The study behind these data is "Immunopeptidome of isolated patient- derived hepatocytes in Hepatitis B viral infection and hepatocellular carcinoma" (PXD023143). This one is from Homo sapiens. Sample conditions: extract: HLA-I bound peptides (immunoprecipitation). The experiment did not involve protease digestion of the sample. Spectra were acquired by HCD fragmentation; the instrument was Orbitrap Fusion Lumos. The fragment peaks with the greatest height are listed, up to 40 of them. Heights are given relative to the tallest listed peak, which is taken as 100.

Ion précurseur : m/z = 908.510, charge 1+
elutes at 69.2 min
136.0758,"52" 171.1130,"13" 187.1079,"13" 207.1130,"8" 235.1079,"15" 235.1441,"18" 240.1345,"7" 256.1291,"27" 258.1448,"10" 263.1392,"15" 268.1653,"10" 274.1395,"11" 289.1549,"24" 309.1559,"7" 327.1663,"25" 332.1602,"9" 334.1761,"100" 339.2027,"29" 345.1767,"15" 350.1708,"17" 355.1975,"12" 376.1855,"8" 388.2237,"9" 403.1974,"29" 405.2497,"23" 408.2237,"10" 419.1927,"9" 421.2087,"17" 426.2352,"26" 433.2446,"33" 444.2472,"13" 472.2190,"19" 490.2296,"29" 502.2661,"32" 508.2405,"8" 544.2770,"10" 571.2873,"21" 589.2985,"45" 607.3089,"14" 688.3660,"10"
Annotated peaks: 171.1130 (b2) | 334.1761 (b3) | 433.2446 (b4) | 607.3089 (b6) | 502.2661 (b5-H2O) | 589.2985 (b6-H2O) | 688.3660 (b7-H2O) | 405.2497 (a4) | 240.1345 (internal SVA-H2O) | 256.1291 (internal VSS-H2O) | 258.1448 (internal SVA) | 274.1395 (internal VSS) | 332.1602 (internal YVS-H2O) | 345.1767 (internal SSVA) | 350.1708 (internal YVS) | 421.2087 (internal AYVS) | 136.0758 (imm Y)
Sequence: VAYVSSVAL, moderate, 70%; or VSSVAYGLL, very low, 25%; or IGSYSVVLA, very low, 5%
More than one peptide fits the precursor and some of the fragments.